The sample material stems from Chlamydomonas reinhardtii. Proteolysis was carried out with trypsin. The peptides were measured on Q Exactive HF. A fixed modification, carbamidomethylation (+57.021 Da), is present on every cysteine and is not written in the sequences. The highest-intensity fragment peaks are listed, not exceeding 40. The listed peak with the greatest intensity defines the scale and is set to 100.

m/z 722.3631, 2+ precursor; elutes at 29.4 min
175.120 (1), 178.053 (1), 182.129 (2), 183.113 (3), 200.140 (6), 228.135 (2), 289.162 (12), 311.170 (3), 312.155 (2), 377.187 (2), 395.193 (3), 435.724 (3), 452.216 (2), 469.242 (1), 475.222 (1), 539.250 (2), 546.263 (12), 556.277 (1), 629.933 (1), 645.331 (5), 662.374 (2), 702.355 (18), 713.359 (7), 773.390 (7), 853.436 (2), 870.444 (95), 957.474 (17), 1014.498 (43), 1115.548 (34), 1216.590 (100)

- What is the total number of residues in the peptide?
  The peptide has 16 residues.

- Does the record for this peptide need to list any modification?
  No.

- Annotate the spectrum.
  175.120 is y1 | 289.162 is y3 | 475.222 is y5 | 546.263 is y6 | 645.331 is y7 | 702.355 is y8 | 773.390 is y9 | 870.444 is y10 | 435.724 is y10++ | 957.474 is y11 | 1014.498 is y12 | 1115.548 is y13 | 1216.590 is y14 | 228.135 is b2 | 311.170 is b3-H2O | 312.155 is b3-NH3 | 469.242 is b5-H2O | 556.277 is b6-H2O | 200.140 is a2 | 713.359 is precursor-H2O++

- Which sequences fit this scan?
  1) QVTTGSPAGVAADGGR (very strong)

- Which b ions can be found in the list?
  b2.

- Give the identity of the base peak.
  Peak at m/z 1216.590, assigned y14: the last 14 residues (TTGSPAGVAADGGR), charge 1+.

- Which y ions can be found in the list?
  y1, y3, y5, y6, y7, y8, y9, y10, y11, y12, y13 and y14.